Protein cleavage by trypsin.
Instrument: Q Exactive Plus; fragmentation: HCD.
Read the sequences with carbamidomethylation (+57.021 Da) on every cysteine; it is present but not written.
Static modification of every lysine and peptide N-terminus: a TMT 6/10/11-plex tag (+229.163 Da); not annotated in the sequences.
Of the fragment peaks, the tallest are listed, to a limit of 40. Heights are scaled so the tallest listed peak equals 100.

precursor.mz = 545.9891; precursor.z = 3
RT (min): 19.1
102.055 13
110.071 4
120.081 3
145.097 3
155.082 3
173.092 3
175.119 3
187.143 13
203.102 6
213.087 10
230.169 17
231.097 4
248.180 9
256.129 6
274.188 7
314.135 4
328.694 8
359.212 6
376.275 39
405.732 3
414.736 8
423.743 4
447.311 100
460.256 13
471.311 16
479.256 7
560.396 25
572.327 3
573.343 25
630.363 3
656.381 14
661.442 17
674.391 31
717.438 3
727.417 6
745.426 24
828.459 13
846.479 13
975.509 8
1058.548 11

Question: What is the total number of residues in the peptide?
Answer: 11 residues long.

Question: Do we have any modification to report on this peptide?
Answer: Nope.

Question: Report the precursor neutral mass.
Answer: It is 1634.945 Da, since (m/z − 1.00728) × 3 gives that value.

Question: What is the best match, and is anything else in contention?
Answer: ETLTATETLAK
Reliability: 0.99
Other candidates: nothing close

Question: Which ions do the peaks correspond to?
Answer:
Imm-E	102.06
internal TA-CO	145.10
internal TA-H2O	155.08
internal TA	173.09
internal TE-CO	203.10
internal TE-H2O	213.09
tag ion	230.17
internal TE	231.10
b1	359.21
y1	376.28
y2	447.31
b2	460.26
y3	560.40
b3	573.34
b4-H2O	656.38
y4	661.44
b4	674.39
b5-H2O	727.42
b5	745.43
b6-H2O	828.46
b6	846.48
b7	975.51
b8-H2O	1058.55

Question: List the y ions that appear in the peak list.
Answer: y1, y2, y3 and y4.

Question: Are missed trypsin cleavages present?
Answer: No, none.